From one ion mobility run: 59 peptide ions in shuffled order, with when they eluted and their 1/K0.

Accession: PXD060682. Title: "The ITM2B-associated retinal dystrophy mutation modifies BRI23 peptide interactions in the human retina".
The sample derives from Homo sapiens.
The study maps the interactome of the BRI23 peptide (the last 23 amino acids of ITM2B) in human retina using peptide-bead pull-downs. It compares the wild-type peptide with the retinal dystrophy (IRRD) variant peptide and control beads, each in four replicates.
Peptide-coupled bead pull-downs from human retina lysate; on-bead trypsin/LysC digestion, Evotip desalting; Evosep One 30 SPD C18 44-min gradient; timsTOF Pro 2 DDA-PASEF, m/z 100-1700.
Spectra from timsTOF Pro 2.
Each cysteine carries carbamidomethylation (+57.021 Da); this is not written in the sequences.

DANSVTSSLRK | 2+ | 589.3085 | 10.4 min | 0.912
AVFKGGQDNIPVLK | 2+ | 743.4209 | 23.9 min | 1.041
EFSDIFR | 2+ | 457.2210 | 29.4 min | 0.804
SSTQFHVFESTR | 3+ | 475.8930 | 19.1 min | 0.776
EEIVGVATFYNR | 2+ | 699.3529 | 31.1 min | 0.982
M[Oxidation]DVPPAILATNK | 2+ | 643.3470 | 26.9 min | 0.956
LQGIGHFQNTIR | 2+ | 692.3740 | 20.5 min | 1.001
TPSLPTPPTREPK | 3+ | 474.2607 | 16.8 min | 0.817
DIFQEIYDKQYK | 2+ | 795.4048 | 34.2 min | 1.057
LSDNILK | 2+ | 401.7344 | 16.6 min | 0.772
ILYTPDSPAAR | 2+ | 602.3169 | 17.5 min | 0.914
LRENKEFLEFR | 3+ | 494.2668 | 21.1 min | 0.812
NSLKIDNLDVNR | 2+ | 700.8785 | 20.2 min | 0.998
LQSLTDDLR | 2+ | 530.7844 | 21.1 min | 0.874
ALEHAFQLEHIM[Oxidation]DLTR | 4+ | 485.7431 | 35.4 min | 0.839
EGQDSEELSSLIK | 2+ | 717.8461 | 28.9 min | 1.006
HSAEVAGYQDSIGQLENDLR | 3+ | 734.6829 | 33.3 min | 0.989
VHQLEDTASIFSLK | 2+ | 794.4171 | 31.6 min | 1.090
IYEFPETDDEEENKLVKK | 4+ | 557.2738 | 22.2 min | 0.821
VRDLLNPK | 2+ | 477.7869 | 12.4 min | 0.845
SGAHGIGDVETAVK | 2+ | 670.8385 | 14.5 min | 0.974
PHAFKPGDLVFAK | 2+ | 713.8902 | 24.8 min | 1.026
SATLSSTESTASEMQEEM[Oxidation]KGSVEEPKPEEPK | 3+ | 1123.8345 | 26.6 min | 1.197
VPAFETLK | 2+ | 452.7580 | 22.3 min | 0.823
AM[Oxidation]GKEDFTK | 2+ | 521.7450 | 5.8 min | 0.828
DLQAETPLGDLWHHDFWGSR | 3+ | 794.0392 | 41.2 min | 0.978
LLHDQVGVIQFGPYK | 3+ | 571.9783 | 31.7 min | 0.822
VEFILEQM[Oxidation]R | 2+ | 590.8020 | 34.2 min | 0.904
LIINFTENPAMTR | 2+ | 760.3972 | 34.6 min | 1.035
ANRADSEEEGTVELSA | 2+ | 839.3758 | 15.8 min | 1.032
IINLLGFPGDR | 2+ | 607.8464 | 38.1 min | 0.946
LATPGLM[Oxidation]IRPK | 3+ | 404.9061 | 19.4 min | 0.768
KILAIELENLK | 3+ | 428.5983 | 31.4 min | 0.776
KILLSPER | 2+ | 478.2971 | 13.3 min | 0.828
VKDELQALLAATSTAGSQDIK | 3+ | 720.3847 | 37.8 min | 1.034
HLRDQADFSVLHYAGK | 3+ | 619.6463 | 21.8 min | 0.928
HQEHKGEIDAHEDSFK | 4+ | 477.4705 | 7.2 min | 0.803
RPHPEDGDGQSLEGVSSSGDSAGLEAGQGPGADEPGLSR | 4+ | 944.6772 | 20.7 min | 0.989
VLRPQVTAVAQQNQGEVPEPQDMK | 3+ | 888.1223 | 22.9 min | 1.005
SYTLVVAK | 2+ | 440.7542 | 18.6 min | 0.809
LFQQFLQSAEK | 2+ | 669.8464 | 33.1 min | 0.983
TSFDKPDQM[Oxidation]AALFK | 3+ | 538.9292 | 32.0 min | 0.820
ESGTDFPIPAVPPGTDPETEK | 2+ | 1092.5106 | 32.7 min | 1.192
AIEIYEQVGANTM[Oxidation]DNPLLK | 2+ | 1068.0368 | 36.8 min | 1.233
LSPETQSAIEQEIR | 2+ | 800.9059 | 25.7 min | 1.048
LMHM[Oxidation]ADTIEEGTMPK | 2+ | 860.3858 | 23.6 min | 1.099
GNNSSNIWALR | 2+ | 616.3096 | 26.9 min | 0.931
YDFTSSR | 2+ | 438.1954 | 12.7 min | 0.798
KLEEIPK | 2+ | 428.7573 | 9.4 min | 0.831
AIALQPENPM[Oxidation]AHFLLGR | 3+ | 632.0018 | 40.6 min | 0.882
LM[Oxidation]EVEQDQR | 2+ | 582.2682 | 11.4 min | 0.890
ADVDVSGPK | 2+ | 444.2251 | 8.7 min | 0.764
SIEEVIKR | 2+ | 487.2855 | 13.9 min | 0.829
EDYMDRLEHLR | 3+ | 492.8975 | 27.6 min | 0.780
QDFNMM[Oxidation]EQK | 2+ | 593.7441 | 17.5 min | 0.903
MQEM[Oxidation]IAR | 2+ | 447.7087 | 12.1 min | 0.811
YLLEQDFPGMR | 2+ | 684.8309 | 33.7 min | 0.980
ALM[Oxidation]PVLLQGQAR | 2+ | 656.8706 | 25.9 min | 0.978
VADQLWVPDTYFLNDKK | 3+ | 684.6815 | 37.1 min | 0.945